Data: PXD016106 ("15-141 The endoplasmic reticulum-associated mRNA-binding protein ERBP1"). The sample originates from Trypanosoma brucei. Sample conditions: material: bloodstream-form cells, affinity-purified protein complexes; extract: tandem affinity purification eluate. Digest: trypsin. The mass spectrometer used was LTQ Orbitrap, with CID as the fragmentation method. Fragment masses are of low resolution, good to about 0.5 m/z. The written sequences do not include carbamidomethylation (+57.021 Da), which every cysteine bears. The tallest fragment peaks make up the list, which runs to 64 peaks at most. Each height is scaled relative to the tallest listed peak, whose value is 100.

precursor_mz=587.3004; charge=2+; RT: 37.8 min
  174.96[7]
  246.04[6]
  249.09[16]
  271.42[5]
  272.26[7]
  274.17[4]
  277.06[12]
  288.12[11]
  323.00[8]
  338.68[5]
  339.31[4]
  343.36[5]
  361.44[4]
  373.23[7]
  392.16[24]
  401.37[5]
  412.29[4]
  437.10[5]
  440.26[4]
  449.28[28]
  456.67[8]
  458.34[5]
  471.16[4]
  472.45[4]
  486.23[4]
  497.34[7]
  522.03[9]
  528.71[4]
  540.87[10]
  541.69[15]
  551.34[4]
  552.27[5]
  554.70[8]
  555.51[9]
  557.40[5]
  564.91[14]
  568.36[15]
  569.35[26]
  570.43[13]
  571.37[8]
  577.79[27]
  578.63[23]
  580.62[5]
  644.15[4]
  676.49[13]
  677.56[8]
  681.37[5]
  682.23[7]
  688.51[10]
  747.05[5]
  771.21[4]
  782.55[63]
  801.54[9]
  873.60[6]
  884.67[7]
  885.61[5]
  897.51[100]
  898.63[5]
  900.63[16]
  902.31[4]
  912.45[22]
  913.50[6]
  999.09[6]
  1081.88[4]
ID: LCVLSEEAPR, probability 0.99
Precursor mass error: +0.2 ppm | Bond coverage: 6 of 9
Fragment matches: y2+ +PR 272.26; y3+ +A 343.36; y4+ +E 472.45; y6+ +SE 688.51; y7+ +L 801.54; y7++ 401.37; y8+ +V 900.63; b2+ +LC 274.17; b3+ +V 373.23; y9-H2O++ 522.03; b5-H2O+ 555.51; b8-H2O+ 884.67; a4+ 458.34